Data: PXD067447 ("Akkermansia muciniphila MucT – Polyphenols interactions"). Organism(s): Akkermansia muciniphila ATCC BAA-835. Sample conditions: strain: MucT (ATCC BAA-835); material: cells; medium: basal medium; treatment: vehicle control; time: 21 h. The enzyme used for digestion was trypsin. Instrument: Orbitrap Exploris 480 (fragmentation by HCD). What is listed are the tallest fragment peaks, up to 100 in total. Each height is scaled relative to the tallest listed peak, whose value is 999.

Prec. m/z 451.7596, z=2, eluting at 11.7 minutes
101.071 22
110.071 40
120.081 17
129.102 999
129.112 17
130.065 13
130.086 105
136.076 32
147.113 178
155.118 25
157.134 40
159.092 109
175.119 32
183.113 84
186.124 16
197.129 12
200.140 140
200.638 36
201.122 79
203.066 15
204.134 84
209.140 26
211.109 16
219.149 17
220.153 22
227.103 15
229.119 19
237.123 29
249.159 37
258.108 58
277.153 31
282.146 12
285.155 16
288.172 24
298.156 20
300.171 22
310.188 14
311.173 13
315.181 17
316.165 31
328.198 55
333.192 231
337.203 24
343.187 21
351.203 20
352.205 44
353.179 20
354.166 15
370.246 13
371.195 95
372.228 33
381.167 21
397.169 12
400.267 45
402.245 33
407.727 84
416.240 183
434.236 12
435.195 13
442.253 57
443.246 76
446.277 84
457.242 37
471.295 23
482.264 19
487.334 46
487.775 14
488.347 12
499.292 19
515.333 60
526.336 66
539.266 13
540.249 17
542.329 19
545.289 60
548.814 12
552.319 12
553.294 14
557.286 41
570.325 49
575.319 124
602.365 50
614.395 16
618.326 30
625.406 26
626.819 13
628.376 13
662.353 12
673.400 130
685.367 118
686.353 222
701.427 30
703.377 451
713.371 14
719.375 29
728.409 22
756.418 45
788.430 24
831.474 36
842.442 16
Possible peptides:
- AKQEIWK 50%
- AKQELWK 50%
I/L variants: identical fragment masses.
Precursor neutral mass: 901.505 Da
Peak assignments, assuming the first: 129.102 is y_1-H2O, 703.377 is y_5, 333.192 is y_2, 686.353 is y_5-NH3, 416.240 is y_6++, 147.113 is y_1, 200.140 is b_2, 575.319 is y_4, 685.367 is y_5-H2O, 159.092 is immonium W, 130.086 is y_1-NH3, 371.195 is internal-QEI, 407.727 is y_6-NH3++, 183.113 is b_2-NH3, 446.277 is y_3, 443.246 is p-NH3++, 258.108 is internal-QE, 328.198 is b_3, 570.325 is b_5, 457.242 is b_4, 831.474 is y_6, 277.153 is b_5-NH3++, 316.165 is y_2-NH3, 101.071 is immonium Q, 300.171 is internal-IW, 343.187 is y_5-H2O++, 353.179 is internal-QEI-H2O, 542.329 is a_5, 315.181 is y_2-H2O, 310.188 is b_3-H2O, 553.294 is b_5-NH3, 311.173 is b_3-NH3, 552.319 is b_5-H2O